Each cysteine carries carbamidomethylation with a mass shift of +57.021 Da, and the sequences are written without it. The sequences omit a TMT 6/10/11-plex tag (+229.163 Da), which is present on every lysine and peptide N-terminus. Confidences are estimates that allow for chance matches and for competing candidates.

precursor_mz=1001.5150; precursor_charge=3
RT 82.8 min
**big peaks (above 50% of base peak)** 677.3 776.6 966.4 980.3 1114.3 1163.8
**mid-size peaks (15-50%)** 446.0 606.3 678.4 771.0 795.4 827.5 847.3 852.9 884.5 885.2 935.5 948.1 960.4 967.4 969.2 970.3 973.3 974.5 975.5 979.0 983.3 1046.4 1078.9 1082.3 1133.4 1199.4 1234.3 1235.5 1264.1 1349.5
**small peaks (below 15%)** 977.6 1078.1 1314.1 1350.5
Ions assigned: 1114.3 y18++ or b16++ | 1163.8 b17++ | 677.3 y4 | 776.6 y5 | 1199.4 b18++ | 885.2 b11++ | 827.5 b10++ | 1078.9 b15++ | 847.3 y6 | 975.5 y7 | 771.0 b9++ | 1046.4 y8 | 974.5 y16-H2O++ | 1264.1 b19++ | 983.3 y16++ | 979.0 b13++ | 1349.5 y11 | 606.3 y3 | 1133.4 y9 | 1234.3 y10 | 446.0 b4++ | 678.4 y4 13C | 935.5 b12++ | 1350.5 y11 13C | 1314.1 b20++
Sequence: TKSDM[Oxidation]MEENIDTSAQAVAETK (tentative); or TKSDMM[Oxidation]EENIDTSAQAVAETK (tentative)
These differ only in where the modification sits.
Protein's organism: Homo sapiens

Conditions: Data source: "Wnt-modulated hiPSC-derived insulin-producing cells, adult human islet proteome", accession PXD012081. Sample species: Homo sapiens. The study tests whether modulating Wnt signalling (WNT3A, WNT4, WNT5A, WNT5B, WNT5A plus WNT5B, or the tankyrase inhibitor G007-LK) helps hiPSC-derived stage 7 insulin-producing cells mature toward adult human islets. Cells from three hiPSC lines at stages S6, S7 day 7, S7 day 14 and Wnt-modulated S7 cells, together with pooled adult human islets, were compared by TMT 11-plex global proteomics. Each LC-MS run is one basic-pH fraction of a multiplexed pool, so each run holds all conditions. Conditions of this sample: run type: fraction series; material: hiPSC-derived pancreatic endocrine cells and adult pancreatic islets (mixed in TMT pool); extract: basic pH reversed-phase peptide fraction. enzyme=trypsin. Instrument used: Orbitrap Fusion. Fragmentation used: CID. Fragment m/z values are accurate only to about 0.5.